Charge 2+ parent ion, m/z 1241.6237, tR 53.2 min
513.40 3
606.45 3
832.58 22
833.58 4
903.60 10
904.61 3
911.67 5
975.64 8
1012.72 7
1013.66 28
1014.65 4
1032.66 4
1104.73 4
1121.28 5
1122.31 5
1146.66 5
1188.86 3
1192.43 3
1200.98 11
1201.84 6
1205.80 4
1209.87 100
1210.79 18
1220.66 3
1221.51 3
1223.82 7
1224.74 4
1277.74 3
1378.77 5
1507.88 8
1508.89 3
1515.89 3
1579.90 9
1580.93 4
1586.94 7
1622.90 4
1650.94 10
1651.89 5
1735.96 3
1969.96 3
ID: (+229.16)-AVISM(+15.99)LN(+0.98)ETMNEAPEETK(+229.16)
Certainty: 98%
Mods: a TMT 6/10/11-plex tag on the N-terminus, oxidation on M5, deamidation on N7 and a TMT 6/10/11-plex tag on K18; Elemental formula: C99[13C]8H178N22[15N]2O38S2; Intensity explained: 35%; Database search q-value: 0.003; Residues whose order the peaks leave open: A1-I3, S4-M5, L6-N7, P14-E15, E16-K18
Ions assigned:
513.40 3 b3
606.45 3 y3
832.58 22 y5
833.58 4 y5 M+1
903.60 10 y6
904.61 3 y6 M+1
911.67 5 ?
975.64 8 b7
1012.72 7 ?
1013.66 28 ?
1014.65 4 ?
1032.66 4 y7
1104.73 4 b8
1121.28 5 ?
1122.31 5 ?
1146.66 5 y8
1188.86 3 ?
1192.43 3 ?
1200.98 11 ?
1201.84 6 ?
1205.80 4 b9
1209.87 100 ?
1210.79 18 ?
1220.66 3 ?
1221.51 3 ?
1223.82 7 ?
1224.74 4 ?
1277.74 3 y9
1378.77 5 y10
1507.88 8 y11
1508.89 3 y11 M+1
1515.89 3 ?
1579.90 9 b12
1580.93 4 b12 M+1
1586.94 7 ?
1622.90 4 ?
1650.94 10 b13
1651.89 5 b13 M+1
1735.96 3 y13
1969.96 3 y15

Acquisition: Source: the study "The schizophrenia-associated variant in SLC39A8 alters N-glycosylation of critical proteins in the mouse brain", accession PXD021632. The sample: organism: Mus musculus; material: cerebral cortex; time: adult; extract: N-glycopeptides (HILIC and multi-lectin enrichment, PNGase F deglycosylated); fraction: 8. Proteins were subjected to digestion with trypsin. How were the spectra acquired? On Orbitrap Fusion Lumos, using CID. Fragment m/z values are accurate only to about 0.5.